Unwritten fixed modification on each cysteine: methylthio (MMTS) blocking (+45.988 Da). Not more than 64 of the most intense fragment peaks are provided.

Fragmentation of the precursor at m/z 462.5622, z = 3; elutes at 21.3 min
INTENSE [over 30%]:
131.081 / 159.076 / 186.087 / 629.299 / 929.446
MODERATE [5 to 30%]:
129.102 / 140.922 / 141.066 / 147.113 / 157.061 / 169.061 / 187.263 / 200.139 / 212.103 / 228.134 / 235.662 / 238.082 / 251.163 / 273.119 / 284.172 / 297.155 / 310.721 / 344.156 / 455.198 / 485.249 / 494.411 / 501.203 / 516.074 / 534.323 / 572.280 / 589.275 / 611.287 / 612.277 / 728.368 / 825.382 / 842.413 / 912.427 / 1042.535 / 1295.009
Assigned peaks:
- y1-H2O, 129.102
- a2, 131.081
- b2-H2O, 141.066
- y1, 147.113
- b2, 159.076
- int. AN, 186.087
- int. NL-CO, 200.139
- b3-H2O, 212.103
- int. NL, 228.134
- int. SAN, 273.119
- y2, 284.172
- b4, 344.156
- y4, 485.249
- y5, 572.280
- y6-H2O, 611.287
- y6-NH3, 612.277
- y6, 629.299
- y7, 728.368
- y8-NH3, 825.382
- y8, 842.413
- y9-NH3, 912.427
- y9, 929.446
- y10, 1042.535
Call: ASANLSNVGSSNHK - 0.99
Elemental formula: C55H92N20O22
Error: -3.4 ppm
Intensity explained: 78%
Measured neutral mass: 1384.665 Da

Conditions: Taxonomy: Marchantia polymorpha. The sample was digested using trypsin. The instrument was Orbitrap Exploris 480, and the fragmentation method was HCD.